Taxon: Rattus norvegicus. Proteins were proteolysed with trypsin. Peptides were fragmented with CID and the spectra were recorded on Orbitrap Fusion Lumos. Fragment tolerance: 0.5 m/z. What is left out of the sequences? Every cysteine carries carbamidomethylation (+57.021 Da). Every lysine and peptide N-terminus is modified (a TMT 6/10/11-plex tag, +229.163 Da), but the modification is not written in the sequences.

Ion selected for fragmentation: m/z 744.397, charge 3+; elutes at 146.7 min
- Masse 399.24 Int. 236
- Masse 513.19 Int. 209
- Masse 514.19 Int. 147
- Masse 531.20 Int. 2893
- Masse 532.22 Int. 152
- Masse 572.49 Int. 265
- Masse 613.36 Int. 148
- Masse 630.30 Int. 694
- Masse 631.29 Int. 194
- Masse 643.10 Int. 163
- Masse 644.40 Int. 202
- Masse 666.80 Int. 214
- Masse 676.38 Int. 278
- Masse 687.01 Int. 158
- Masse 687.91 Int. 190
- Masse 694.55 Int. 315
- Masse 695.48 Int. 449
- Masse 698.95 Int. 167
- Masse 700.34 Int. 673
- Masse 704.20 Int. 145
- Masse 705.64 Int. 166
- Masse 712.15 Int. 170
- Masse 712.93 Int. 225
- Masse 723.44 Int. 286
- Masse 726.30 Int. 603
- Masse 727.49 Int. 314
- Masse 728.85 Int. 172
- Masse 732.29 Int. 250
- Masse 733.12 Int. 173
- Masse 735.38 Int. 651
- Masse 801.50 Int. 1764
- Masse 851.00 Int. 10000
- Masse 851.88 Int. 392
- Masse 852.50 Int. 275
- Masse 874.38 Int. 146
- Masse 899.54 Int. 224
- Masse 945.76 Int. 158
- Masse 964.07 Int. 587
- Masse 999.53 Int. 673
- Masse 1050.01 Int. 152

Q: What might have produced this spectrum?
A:
- ATEEDVLEQKVPEATN (confident, 99%)

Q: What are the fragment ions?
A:
mz,ion
531.20,y5 or b3
630.30,y6
631.29,y6 13C
801.50,b10^2
851.00,y13^2 or b11^2
899.54,b12^2
964.07,b13^2
999.53,b14^2

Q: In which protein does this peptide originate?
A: Antithrombin-III (rCG_45963, A6ID68), residues 31 to 46 (shared; other genes: 1).

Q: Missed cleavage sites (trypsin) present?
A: 1 in total, after K10.

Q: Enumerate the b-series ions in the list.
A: b10, b12, b13 and b14.